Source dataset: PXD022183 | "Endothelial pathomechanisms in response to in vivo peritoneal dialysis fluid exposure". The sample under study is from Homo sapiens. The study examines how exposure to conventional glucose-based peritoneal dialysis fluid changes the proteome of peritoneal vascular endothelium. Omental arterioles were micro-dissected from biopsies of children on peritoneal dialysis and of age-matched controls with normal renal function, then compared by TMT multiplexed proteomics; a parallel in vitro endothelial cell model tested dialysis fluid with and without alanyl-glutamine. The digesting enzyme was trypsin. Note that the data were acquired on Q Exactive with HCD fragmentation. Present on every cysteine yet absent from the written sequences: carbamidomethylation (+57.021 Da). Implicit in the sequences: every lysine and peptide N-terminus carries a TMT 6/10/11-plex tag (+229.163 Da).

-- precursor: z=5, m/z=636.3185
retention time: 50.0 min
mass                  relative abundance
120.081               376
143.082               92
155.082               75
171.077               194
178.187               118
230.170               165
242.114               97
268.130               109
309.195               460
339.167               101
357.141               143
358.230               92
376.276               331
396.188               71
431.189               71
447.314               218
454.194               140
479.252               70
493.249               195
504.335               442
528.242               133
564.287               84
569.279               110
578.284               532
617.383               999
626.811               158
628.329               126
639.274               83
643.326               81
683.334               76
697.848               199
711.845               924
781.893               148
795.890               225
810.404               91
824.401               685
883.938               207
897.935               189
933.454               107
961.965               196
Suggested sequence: GAP[Oxidation]GDRGEP[Oxidation]GPP[Oxidation]GPAGFAGPP[Oxidation]GADGQP[Oxidation]GAK (0.65)
Measured neutral mass: 3176.556 Da
Peak labels: imm(F) = 120.081, P[Oxidation]G-CO internal = 143.082, GP internal = 155.082, P[Oxidation]G internal = 171.077, whole tag = 230.170, QP[Oxidation] internal = 242.114, P[Oxidation]GP internal = 268.130, y4^2 = 309.195, P[Oxidation]GPA internal = 339.167, AP[Oxidation]GD internal = 357.141, b2 = 358.230, y1 = 376.276, P[Oxidation]GPAG internal = 396.188, y2 = 447.314, PP[Oxidation]GAD internal = 454.194, b8^2 = 493.249, y3 = 504.335, b10-H2O^2 = 569.279, b10^2 = 578.284, y4 = 617.383, b11^2 = 626.811, y11^2 = 628.329, b5 = 643.326, b12^2 = 683.334, b13^2 = 711.845, b15^2 = 795.890, b16^2 = 824.401, b17^2 = 897.935, b18^2 = 933.454, b19^2 = 961.965